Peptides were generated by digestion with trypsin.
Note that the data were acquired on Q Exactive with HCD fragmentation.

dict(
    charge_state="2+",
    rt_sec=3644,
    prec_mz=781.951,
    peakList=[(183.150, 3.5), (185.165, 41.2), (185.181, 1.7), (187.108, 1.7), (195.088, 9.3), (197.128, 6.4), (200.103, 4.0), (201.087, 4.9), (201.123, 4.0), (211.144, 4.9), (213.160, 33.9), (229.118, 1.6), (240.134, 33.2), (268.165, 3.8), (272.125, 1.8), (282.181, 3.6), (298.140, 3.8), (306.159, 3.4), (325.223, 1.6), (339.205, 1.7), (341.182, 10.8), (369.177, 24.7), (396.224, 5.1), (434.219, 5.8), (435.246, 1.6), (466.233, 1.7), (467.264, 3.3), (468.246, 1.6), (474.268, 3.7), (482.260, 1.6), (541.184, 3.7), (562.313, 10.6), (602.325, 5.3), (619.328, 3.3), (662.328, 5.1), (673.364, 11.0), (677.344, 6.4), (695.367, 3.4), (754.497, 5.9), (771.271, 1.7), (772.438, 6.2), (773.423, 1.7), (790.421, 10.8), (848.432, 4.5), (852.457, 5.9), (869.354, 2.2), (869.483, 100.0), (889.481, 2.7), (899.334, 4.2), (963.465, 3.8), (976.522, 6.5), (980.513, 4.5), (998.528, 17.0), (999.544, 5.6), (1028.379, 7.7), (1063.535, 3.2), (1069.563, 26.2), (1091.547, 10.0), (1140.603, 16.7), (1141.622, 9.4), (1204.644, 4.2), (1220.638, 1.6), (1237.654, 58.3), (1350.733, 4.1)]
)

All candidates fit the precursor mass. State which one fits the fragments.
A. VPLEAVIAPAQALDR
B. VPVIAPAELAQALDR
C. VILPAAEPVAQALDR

Candidate C.

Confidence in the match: 0.99
Fragment ions:
- y4, 474.27
- y5 +Q, 602.33
- y6 +A, 673.36
- y7 +V, 772.44
- y8 +P, 869.48
- y8^2, 435.25
- y9 +E, 998.53
- y10 +A, 1069.56
- y11 +A, 1140.60
- y12 +P, 1237.65
- y12^2, 619.33
- y13 +L, 1350.73
- b2 +VI, 213.16
- y8-NH3, 852.46
- y9-H2O, 980.51
- y12-NH3, 1220.64
- a2, 185.17
- int LP-CO, 183.15
- int PV, 197.13
- int AQ, 200.10
- int AE, 201.09
- int LD-CO, 201.12
- int LP, 211.14
- int LD, 229.12
- int PAA, 240.13
- int PVA, 268.17
- int AAE, 272.13
- int LPA, 282.18
- int AEP, 298.14
- int PAAE, 369.18
- int PVAQ, 396.22
- int PAAEP, 466.23
- int PVAQA, 467.26